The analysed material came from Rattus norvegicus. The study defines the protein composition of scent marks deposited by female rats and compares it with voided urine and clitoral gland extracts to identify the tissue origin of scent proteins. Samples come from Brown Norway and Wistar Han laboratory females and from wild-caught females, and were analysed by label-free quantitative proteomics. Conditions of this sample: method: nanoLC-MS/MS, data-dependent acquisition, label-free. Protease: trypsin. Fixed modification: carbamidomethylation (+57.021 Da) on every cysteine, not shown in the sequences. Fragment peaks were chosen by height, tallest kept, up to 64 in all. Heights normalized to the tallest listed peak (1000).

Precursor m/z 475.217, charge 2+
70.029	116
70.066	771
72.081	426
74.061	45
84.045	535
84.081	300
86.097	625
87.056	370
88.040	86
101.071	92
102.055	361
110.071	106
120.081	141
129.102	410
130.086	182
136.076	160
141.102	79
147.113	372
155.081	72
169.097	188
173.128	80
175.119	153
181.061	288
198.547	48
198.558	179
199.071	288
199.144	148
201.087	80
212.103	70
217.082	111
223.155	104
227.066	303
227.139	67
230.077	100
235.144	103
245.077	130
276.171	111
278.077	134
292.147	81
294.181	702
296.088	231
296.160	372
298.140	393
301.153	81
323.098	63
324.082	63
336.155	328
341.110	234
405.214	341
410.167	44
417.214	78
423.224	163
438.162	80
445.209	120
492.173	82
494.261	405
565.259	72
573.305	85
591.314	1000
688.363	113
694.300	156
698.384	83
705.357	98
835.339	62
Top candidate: EDNPAEFK
Confidence in the match: high, 99%
Mods: none
Chemical formula: C41H60N10O16
Explained intensity: 65%
Cleavages seen: 6 of 7
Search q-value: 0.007
Protein match: Interleukin-4 receptor subunit alpha (Il4r, Q63257)
Peak assignments:
y5 591.314
immonium P 70.066
y2 294.181
immonium E-H2O 84.045
y1-H2O 129.102
y4 494.261
internal PAE 298.140
y5²⁺ 296.160
y1 147.113
immonium N 87.056
a1 102.055
y3-H2O 405.214
b2-H2O 227.066
immonium K-NH3 84.081
b3-H2O 341.110
internal PA 169.097
y1-NH3 130.086
y3 423.224
immonium F 120.081
b2 245.077
internal PAEF 445.209
a2 217.082
y2-H2O 276.171
internal DN 230.077
y6 705.357
immonium D 88.040
y5-H2O 573.305
internal AE 201.087
b4-H2O 438.162
internal PA-CO 141.102
internal NP 212.103